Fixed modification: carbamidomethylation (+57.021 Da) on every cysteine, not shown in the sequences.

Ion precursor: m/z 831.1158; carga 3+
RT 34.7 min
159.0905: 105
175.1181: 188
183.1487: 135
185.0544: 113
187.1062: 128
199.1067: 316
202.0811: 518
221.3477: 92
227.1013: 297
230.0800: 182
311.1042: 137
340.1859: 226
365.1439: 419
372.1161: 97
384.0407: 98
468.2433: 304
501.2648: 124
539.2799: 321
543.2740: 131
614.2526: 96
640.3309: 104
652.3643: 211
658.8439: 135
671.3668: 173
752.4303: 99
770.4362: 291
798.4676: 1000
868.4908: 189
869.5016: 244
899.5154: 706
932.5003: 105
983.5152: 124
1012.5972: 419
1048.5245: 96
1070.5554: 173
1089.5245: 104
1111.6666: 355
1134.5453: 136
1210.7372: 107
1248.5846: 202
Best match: SNYM(ox)VGLKEDKVVLTPLEQAIK
Estimated probability: 0.90
Mods: oxidation on M4; Chemical formula: C111H187N27O35S; Precursor error: -5.9 ppm; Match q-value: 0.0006; Source protein: ATP-dependent 6-phosphofructokinase (pfkA, A5FB25); Location: 289-310; Protein's organism: Flavobacterium johnsoniae; Order taken from the database: S1-N2, M4-K11, P16-K22
Assignments: y7 (798.4676) | y8 (899.5154) | b2 (202.0811) | b3 (365.1439) | y9 (1012.5972) | y10 (1111.6666) | int(PLEQA) (539.2799) | int(TP) (199.1067) | int(PLEQ) (468.2433) | int(PLE) (340.1859) | int(PLEQAI) (652.3643) | int(YM(ox)) (311.1042) | int(KEDK) (501.2648) | b2-17 (185.0544) | y11 (1210.7372)

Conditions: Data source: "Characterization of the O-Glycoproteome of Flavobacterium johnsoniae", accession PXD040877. The sample derives from Flavobacterium johnsoniae UW101. Sample conditions: strain: UW101; material: soluble fraction; extract: SDS-PAGE gel bands, trypsin digest. The sample was digested using trypsin. Instrument | Orbitrap Fusion Lumos.